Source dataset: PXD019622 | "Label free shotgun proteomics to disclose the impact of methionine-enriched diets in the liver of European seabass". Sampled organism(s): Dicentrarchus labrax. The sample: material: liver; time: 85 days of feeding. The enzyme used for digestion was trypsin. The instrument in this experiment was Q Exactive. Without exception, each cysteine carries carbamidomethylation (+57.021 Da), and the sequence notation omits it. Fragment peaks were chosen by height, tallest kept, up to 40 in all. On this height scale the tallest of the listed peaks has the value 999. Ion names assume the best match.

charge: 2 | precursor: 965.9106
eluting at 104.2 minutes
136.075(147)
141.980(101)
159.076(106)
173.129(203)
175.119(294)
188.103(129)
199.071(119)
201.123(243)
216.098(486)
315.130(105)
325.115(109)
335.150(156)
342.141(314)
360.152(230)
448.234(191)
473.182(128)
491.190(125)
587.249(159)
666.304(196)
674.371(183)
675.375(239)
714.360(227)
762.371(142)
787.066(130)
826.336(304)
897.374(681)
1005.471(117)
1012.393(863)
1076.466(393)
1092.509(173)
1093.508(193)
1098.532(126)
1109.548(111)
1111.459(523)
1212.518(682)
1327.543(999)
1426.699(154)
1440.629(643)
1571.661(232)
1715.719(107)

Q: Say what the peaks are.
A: 175.12 (y1), 335.15 (y2), 448.23 (y3), 666.30 (y5), 826.34 (y6), 897.37 (y7), 1012.39 (y8), 1111.46 (y9), 1212.52 (y10), 1327.54 (y11), 1440.63 (y12), 1571.66 (y13), 1715.72 (y15), 216.10 (b2), 360.15 (b4), 491.19 (b5), 199.07 (b2-17), 342.14 (b4-18), 473.18 (b5-18), 587.25 (b6-17), 188.10 (a2), 159.08 (int TG), 173.13 (int TV-28), 201.12 (int TV)

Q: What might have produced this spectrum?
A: {"NTGSMLDTVDACSMLCR": 0.99}

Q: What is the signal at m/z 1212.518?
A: The ion y10 gives the peak at m/z 1212.518; it corresponds to the last 10 residues (TVDACSMLCR), charge 1+.

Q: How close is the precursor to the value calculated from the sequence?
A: Error in ppm: +0.7 (calculated m/z 965.9099).

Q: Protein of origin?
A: Tetratricopeptide repeat protein 38 (ttc38, A0A8P4K8A1), residues 284 to 300.

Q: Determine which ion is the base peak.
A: The peak at m/z 1327.543 is assigned to y11, which represents the last 11 residues (DTVDACSMLCR), charge 1+.